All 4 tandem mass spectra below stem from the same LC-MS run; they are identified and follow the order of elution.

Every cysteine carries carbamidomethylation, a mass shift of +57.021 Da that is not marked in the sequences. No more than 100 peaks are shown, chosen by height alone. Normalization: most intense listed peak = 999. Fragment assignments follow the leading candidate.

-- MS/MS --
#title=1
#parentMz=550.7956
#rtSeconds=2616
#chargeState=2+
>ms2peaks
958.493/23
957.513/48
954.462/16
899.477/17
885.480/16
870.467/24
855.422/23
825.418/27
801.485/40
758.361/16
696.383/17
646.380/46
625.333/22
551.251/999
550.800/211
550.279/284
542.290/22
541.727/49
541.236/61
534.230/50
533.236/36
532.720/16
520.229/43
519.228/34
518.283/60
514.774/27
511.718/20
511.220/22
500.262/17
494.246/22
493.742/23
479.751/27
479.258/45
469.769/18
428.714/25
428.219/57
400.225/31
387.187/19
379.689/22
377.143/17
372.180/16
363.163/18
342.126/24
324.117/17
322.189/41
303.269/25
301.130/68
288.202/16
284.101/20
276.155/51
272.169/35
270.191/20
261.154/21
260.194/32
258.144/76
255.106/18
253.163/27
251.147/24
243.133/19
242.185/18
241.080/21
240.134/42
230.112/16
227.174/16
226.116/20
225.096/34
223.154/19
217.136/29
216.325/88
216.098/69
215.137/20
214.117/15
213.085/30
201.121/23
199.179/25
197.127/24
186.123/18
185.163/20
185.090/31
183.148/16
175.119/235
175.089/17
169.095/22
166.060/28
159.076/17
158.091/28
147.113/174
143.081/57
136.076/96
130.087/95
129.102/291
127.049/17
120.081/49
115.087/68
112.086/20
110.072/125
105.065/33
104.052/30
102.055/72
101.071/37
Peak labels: imm(Q) (101.071), imm(H) (110.072), imm(F) (120.081), y1-H2O (129.102), y1-NH3 (130.087), y1 (147.113), b2 (216.098), y2-H2O (242.185), y2 (260.194), b3 (363.163), parent-NH3 2+ (542.290), y5 (625.333), y7 (885.480), b8 (954.462)
Peptide: SQFIHNNLK
Match confidence: 98%

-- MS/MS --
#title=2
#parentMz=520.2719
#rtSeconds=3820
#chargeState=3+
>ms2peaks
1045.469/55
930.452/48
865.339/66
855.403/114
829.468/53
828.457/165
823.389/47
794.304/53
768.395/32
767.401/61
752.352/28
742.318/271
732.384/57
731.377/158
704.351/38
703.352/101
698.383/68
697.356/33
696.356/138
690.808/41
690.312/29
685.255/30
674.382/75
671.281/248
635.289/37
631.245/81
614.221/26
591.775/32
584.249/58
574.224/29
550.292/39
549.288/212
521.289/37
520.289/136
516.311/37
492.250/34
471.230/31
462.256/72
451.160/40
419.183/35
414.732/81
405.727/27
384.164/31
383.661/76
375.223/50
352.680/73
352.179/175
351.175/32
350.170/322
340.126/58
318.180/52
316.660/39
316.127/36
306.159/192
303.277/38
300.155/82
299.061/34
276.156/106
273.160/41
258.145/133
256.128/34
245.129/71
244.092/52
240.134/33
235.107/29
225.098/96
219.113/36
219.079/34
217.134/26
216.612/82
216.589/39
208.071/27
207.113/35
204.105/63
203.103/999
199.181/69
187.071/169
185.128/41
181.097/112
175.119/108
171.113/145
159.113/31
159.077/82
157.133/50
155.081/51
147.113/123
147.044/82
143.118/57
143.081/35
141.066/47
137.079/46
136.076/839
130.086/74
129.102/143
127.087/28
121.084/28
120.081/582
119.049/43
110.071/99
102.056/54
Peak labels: imm(E) (102.056), imm(Y) (136.076), imm(Y) 13C (137.079), y1 (175.119), y8-H2O 2+ (405.727), y8 2+ (414.732), b5 (471.230), y4 (516.311), y6 (674.382), y8 (828.457), y8 13C (829.468)
Peptide: AGGREPYPGSAEVIR
Match confidence: 99%
Looks chimeric with: YQSHDYAFSSVEK, 3+, precursor 520.90. Ions: y1 (147.113), y2 (276.156), y3 (375.223), y4 (462.256), y5 (549.288), b5 (631.245), y6 (696.356), b6 (794.304), y8 (930.452)

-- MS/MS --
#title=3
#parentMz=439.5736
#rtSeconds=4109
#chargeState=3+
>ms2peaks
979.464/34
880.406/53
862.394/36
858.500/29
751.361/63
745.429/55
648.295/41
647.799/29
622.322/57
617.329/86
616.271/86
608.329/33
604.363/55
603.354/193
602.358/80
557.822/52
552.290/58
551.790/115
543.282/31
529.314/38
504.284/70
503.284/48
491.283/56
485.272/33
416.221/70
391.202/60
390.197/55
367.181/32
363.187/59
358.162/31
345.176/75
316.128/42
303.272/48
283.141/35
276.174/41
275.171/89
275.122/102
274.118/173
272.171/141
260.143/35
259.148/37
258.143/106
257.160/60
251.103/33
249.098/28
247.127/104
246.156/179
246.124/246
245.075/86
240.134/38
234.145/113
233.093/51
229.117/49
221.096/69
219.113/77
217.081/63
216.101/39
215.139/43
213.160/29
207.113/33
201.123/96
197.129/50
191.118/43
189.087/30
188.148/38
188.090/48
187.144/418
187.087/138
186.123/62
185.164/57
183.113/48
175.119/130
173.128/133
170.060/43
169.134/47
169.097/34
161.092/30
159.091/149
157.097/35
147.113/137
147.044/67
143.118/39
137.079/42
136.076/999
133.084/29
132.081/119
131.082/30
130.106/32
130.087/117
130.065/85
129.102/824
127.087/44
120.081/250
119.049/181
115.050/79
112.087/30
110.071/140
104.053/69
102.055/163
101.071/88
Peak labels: imm(Q) (101.071), imm(E) (102.055), y1-H2O (129.102), y1-NH3 (130.087), y1-H2O 13C (130.106), y1 (147.113), a2 (187.144), a2 13C (188.148), b2-H2O (197.129), b2 (215.139), y2-H2O (257.160), y2-NH3 (258.143), y2-NH3 13C (259.148), y2 (275.171), y4-NH3 (485.272), y9-NH3 2+ (543.282), y9 2+ (551.790), y9 2+ 13C (552.290), y10 2+ (608.329), y5 (617.329), y6 (745.429), y7 (858.500)
Peptide: TIDELKDLNQK
Match confidence: 99%
Looks chimeric with: YDGKWEVEEMKESK, 4+, precursor 440.21. Ions: y2 (234.145), y3 (363.187), y4 (491.283), y5 (622.322), y6 (751.361), y7 (880.406)

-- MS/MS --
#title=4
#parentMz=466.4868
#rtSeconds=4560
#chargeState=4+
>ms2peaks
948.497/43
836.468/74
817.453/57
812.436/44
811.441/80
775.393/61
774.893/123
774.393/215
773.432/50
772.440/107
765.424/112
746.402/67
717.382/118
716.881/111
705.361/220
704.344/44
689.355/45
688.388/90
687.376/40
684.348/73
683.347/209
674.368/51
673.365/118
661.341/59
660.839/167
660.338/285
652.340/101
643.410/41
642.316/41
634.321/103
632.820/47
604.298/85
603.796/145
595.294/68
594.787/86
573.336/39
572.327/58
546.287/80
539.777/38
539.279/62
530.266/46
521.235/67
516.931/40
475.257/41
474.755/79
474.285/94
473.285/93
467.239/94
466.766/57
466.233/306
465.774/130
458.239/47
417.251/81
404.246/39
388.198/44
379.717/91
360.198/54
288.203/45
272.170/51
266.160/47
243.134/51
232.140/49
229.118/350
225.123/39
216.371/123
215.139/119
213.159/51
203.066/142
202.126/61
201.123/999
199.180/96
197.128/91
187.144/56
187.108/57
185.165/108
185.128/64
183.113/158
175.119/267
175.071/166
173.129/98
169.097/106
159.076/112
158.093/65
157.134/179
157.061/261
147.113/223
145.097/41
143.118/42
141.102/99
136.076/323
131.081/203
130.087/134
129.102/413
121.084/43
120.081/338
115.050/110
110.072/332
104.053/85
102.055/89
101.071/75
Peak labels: imm(E) (102.055), imm(H) (110.072), y1-NH3 (158.093), a2 (175.071), y1 (175.119), b2 (203.066), y7 2+ (474.755), y7 2+ 13C (475.257), y8-H2O 2+ (530.266), y8 2+ (539.279), y8 2+ 13C (539.777), y4 (546.287), y9-H2O 2+ (594.787), y9-H2O 2+ 13C (595.294), y9 2+ (603.796), y9 2+ 13C (604.298), y10 2+ (660.338), y10 2+ 13C (660.839), y10 2+ 13C2 (661.341), y5 (683.347), y5 13C (684.348), y11 2+ (716.881), y11 2+ 13C (717.382), y12 2+ (774.393), y12 2+ 13C (774.893), y12 2+ 13C2 (775.393), y6 (811.441), y7 (948.497)
Peptide: SDIDLLEEHKHEIER
Match confidence: 99%

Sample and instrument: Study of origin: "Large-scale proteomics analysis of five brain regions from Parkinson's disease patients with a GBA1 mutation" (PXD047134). Derived from Homo sapiens. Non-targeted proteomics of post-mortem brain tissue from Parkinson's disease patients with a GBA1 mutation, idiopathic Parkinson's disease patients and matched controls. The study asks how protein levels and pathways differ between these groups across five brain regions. Tissue lysed in 5% SDS, S-Trap digestion with trypsin, nanoUPLC C18 (T3 HSS) 150 min gradient, Q Exactive HFX, data-dependent acquisition Top20. Sample conditions: material: brain tissue; clinical group: idiopathic Parkinson's disease. Protein digestion was performed with trypsin. Ions fragmented via HCD.